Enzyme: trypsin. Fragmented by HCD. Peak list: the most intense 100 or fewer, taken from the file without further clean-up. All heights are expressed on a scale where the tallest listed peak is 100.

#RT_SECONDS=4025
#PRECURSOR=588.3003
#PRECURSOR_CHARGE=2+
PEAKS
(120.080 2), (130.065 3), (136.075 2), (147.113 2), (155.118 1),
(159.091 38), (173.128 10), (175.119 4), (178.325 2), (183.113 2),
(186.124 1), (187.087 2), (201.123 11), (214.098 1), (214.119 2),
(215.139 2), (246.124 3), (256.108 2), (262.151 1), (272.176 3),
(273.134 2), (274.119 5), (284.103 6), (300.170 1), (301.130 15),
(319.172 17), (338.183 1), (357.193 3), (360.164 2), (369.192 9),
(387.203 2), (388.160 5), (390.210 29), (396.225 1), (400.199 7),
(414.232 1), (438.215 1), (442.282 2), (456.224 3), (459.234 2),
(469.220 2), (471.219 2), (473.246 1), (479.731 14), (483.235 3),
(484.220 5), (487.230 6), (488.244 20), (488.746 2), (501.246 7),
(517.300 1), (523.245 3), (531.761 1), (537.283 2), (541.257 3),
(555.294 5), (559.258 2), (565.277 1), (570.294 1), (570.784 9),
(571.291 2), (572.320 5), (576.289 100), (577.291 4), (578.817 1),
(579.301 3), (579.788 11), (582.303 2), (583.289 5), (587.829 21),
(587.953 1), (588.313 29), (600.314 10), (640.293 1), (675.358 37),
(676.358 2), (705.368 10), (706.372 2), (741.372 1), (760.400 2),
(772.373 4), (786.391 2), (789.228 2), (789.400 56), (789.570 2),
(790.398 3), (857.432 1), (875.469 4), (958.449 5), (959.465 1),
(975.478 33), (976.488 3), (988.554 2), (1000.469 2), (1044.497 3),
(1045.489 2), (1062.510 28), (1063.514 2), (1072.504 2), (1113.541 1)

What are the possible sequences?
1. LSWNVWAGSR (confident)

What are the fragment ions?
* 159.091 = immonium W
* 173.128 = a2
* 175.119 = y1
* 183.113 = b2-18
* 186.124 = NV-28 internal
* 201.123 = b2
* 214.119 = NV internal
* 246.124 = SW-28 internal
* 256.108 = SW-18 internal
* 262.151 = y2
* 273.134 = WN-28 internal
* 274.119 = SW internal
* 301.130 = WN internal
* 319.172 = y3
* 338.183 = y6(2+)
* 357.193 = VWA internal
* 369.192 = b3-18
* 387.203 = b3
* 388.160 = SWN internal
* 390.210 = y4
* 400.199 = WNV internal
* 479.731 = y8-17(2+)
* 483.235 = b4-18
* 484.220 = b4-17
* 487.230 = SWNV internal
* 488.244 = y8(2+)
* 488.746 = y8(2+) M+1
* 501.246 = b4
* 523.245 = y9-17(2+)
* 531.761 = y9(2+)
* 559.258 = y5-17
* 572.320 = a5
* 576.289 = y5
* 577.291 = y5 M+1
* 579.301 = precursor-18(2+)
* 579.788 = precursor-17(2+)
* 582.303 = b5-18
* 583.289 = b5-17
* 600.314 = b5
* 675.358 = y6
* 676.358 = y6 M+1
* 772.373 = y7-17
* 786.391 = b6
* 789.400 = y7
* 790.398 = y7 M+1
* 857.432 = b7
* 958.449 = y8-17
* 975.478 = y8
* 976.488 = y8 M+1
* 1044.497 = y9-18
* 1062.510 = y9
* 1063.514 = y9 M+1